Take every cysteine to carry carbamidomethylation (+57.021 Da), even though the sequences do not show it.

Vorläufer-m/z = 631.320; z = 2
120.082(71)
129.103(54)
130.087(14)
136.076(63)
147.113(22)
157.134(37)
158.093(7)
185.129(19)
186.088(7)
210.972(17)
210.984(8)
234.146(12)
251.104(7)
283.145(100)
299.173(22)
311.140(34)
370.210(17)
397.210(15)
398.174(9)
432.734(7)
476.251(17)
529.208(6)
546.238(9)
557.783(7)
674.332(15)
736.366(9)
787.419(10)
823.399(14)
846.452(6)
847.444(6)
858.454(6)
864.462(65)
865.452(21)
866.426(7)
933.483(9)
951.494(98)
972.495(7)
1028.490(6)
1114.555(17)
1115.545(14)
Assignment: FYSPVRDYSK
Match confidence: 0.99
Molecular formula: C59H84N14O17
Bonds covered: 6 of 9
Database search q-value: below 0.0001
Organism: Drosophila melanogaster
Peak labels: 147.113 y1, 234.146 y2, 397.210 y3, 864.462 y7, 432.734 y7(2+), 951.494 y8, 476.251 y8(2+), 1114.555 y9, 557.783 y9(2+), 311.140 b2, 398.174 b3, 1028.490 b8, 129.103 y1-18, 130.087 y1-17, 846.452 y7-18, 933.483 y8-18, 283.145 a2, 251.104 YS internal, 120.082 immonium F, 136.076 immonium Y

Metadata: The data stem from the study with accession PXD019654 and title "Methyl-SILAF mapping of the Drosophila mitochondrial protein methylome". This sample is of Drosophila melanogaster origin. Proteolysis was carried out with trypsin. The fragmentation method was HCD.